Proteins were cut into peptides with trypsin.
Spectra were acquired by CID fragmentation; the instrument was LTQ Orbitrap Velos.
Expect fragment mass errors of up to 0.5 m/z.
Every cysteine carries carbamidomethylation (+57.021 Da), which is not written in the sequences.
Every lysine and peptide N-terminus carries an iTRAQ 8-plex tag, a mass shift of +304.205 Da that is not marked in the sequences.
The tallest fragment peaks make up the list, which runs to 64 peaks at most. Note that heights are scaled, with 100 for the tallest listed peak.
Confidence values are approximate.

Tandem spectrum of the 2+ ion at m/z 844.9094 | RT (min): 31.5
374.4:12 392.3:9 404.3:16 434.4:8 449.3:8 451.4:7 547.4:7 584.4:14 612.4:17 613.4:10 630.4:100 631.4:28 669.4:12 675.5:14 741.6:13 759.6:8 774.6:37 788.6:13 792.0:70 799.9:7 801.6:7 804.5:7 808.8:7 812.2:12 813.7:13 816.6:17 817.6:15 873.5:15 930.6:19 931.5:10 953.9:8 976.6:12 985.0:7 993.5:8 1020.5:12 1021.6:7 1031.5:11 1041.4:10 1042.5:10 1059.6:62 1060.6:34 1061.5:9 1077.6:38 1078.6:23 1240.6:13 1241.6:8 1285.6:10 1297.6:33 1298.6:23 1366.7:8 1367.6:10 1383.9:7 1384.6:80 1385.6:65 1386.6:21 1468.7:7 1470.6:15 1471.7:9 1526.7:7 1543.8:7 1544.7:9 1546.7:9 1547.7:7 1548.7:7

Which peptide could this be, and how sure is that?
SGYGFNEPEQTR
Confidence: 99%
Alternative assignments: none

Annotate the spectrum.
392.3 b1, 404.3 y3, 449.3 b2, 584.4 a3, 612.4 b3, 630.4 y5, 631.4 y5 isotope, 669.4 b4, 759.6 y6, 788.6 a5, 816.6 b5, 873.5 y7, 930.6 b6, 931.5 b6 isotope, 1020.5 y8, 1021.6 y8 isotope, 1031.5 a7, 1042.5 b7-NH3, 1059.6 b7, 1060.6 b7 isotope, 1077.6 y9, 1078.6 y9 isotope, 1240.6 y10, 1241.6 y10 isotope, 1285.6 b9, 1297.6 y11, 1298.6 y11 isotope

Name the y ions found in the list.
y3, y5, y6, y7, y8, y9, y10 and y11.

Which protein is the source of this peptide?
DBIRD complex subunit ZNF326 (Zfp326, A0ABK0LL74, Rattus norvegicus), residues 279 to 290 (shared; other genes: 1).

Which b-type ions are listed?
b1, b2, b3, b4, b5, b6, b7 and b9.

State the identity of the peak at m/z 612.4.
That peak, m/z 612.4, is b3: the first 3 residues (SGY), charge 1+.